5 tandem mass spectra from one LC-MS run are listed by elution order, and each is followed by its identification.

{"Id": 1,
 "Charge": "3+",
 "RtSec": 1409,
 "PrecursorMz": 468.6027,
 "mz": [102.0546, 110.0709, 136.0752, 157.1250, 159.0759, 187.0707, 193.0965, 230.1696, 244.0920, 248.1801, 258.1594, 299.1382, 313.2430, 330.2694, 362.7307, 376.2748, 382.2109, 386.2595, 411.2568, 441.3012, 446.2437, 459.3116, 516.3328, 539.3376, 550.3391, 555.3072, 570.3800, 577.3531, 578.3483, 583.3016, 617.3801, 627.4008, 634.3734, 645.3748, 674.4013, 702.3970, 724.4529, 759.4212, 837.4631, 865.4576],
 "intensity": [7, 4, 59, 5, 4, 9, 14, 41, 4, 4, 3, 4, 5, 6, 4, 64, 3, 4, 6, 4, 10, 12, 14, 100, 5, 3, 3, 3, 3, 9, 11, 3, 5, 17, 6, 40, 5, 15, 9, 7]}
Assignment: K[TMT6plex]TGEGYYK[TMT6plex]
Estimated probability: 0.85
Lower-ranked matches: [TMT6plex]-KTGEGYYK[TMT6plex] (confidence 0.05)
Formula: C59[13C]8H104N12[15N]2O18
Backbone bonds with an ion: 6 of 7
Order taken from the database: K1-T2
Ions assigned, taking the likeliest candidate: 102.0546 [immonium E], 136.0752 [immonium Y], 159.0759 [int(TG)], 187.0707 [int(GE)], 230.1696 [tag ion], 244.0920 [int(GEG)], 330.2694 [a1], 376.2748 [y1], 441.3012 [b2-H2O], 459.3116 [b2], 516.3328 [b3], 539.3376 [y2], 617.3801 [a4], 645.3748 [b4], 674.4013 [a5], 702.3970 [b5], 759.4212 [y4], 837.4631 [a6], 865.4576 [b6]

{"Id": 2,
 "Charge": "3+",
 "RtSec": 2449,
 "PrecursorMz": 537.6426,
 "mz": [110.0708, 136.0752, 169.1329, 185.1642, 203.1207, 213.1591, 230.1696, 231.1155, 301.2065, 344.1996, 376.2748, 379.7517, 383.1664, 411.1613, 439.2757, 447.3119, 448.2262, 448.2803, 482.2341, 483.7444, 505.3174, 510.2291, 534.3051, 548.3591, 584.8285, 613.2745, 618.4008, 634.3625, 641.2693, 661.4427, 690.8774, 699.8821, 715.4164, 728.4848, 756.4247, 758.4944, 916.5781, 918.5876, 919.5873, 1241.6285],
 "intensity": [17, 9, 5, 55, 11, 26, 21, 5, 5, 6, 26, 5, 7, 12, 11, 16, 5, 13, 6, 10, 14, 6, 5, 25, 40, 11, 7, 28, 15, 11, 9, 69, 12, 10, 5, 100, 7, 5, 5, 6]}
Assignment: VIMVTGDHPITAK[TMT6plex]
Estimated probability: 0.99
Formula: C69[13C]4H124N17[15N]O20S
Backbone bonds with an ion: 11 of 12
Order taken from the database: G6-D7
Ions assigned: 110.0708 [immonium H], 185.1642 [a2], 203.1207 [int(MV-CO)], 213.1591 [b2], 230.1696 [tag ion], 231.1155 [int(MV)], 344.1996 [b3], 376.2748 [y1], 379.7517 [y5++], 411.1613 [int(TGDH)], 439.2757 [y6-H2O++], 447.3119 [y2], 448.2803 [y6++], 534.3051 [y8++], 548.3591 [y3], 584.8285 [y9++], 634.3625 [y10++], 661.4427 [y4], 690.8774 [y11-H2O++], 699.8821 [y11++], 756.4247 [y12++], 758.4944 [y5]

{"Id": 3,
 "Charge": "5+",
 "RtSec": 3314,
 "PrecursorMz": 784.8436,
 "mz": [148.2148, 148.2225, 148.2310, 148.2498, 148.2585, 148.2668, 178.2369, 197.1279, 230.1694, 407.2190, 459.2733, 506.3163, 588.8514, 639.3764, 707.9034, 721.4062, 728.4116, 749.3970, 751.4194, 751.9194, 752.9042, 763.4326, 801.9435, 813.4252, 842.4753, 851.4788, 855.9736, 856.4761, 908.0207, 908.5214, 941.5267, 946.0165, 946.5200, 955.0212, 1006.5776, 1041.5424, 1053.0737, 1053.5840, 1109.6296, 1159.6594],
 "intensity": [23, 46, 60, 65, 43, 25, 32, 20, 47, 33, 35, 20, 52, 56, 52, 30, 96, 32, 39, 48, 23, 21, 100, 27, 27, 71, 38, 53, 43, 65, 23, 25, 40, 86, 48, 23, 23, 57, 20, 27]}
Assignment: [TMT6plex]-SAAPQELN[Deamidated]GK[TMT6plex]PASPTPVIVTSHTANK[TMT6plex]EEK[TMT6plex] with an M+1 precursor
Estimated probability: 0.90
Formula: C161[13C]16H292N40[15N]4O54
Backbone bonds with an ion: 14 of 28
Order taken from the database: P4-E6, L7-N8, G9-K10, P11-S13, P14-T15, P16-V17, A24-K29
Ions assigned: 197.1279 [int(PV)], 230.1694 [tag ion], 459.2733 [b3], 588.8514 [y6++], 639.3764 [y7++], 707.9034 [y8++], 721.4062 [y28^5], 728.4116 [b10++], 751.4194 [y9++], 751.9194 [y9++ iso1], 801.9435 [y10++], 813.4252 [b6], 842.4753 [y11-H2O++], 851.4788 [y11++], 855.9736 [b13++], 856.4761 [b13++ iso1], 908.0207 [y12++], 908.5214 [y12++ iso1], 946.0165 [b15-H2O++], 946.5200 [b15-H2O++ iso1], 955.0212 [b15++], 1041.5424 [b8], 1053.0737 [b17++], 1053.5840 [b17++ iso1], 1109.6296 [b18++], 1159.6594 [y6-NH3]

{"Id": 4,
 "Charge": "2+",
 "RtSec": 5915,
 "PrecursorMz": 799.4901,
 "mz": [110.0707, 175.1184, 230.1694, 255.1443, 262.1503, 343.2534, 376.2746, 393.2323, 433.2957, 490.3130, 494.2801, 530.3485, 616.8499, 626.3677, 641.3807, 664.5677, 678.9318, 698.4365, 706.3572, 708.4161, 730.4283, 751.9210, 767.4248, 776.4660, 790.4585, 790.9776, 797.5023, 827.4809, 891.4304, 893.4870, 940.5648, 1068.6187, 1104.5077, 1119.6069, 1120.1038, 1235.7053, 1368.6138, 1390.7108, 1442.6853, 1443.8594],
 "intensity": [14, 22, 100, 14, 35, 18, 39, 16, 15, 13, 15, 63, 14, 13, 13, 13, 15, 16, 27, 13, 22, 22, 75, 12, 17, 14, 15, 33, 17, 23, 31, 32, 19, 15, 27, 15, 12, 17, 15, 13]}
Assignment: [TMT6plex]-LQNLQ[Deamidated]LQPGK[TMT6plex]
Estimated probability: 0.90
Lower-ranked matches: [TMT6plex]-LQN[Deamidated]LQLQPGK[TMT6plex] (confidence 0.05)
Formula: C66[13C]8H126N16[15N]2O20
Backbone bonds with an ion: 7 of 9
Order taken from the database: Q2-L4
Ions assigned, taking the likeliest candidate: 230.1694 [tag ion], 343.2534 [b1], 376.2746 [y1], 433.2957 [y2], 530.3485 [y3], 641.3807 [y4-NH3], 698.4365 [b4], 790.9776 [precursor-NH3++], 827.4809 [b5], 940.5648 [b6], 1068.6187 [b7]

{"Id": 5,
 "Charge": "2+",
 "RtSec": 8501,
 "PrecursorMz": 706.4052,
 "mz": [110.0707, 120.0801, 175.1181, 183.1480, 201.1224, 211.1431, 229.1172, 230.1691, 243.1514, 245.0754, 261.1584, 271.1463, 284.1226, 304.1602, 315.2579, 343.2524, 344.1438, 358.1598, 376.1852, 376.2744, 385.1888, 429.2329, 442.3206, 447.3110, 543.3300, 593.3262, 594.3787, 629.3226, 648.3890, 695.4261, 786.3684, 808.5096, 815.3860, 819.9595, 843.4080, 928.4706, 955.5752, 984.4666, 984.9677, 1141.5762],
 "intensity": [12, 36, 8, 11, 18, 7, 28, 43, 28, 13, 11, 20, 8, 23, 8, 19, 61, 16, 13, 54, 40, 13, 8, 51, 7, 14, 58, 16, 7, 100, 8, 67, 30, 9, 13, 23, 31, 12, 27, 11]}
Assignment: VEDLFLTFAK[TMT6plex]
Estimated probability: 0.99
Formula: C65[13C]4H107N12[15N]O18
Backbone bonds with an ion: 8 of 9
Order taken from the database: V1-E2
Ions assigned: 120.0801 [immonium F], 201.1224 [a2], 229.1172 [b2], 230.1691 [tag ion], 245.0754 [int(ED)], 261.1584 [int(LF)], 344.1438 [b3], 358.1598 [int(EDL)], 376.1852 [int(DLF)], 376.2744 [y1], 447.3110 [y2], 594.3787 [y3], 695.4261 [y4], 808.5096 [y5], 955.5752 [y6]

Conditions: Material from Felis catus was analysed. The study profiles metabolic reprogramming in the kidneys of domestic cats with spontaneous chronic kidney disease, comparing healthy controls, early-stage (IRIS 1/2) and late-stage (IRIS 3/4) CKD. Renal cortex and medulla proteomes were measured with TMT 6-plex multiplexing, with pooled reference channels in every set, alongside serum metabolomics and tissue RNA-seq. The proteins were cleaved with trypsin. Mass spectrometer used: Orbitrap Fusion Lumos.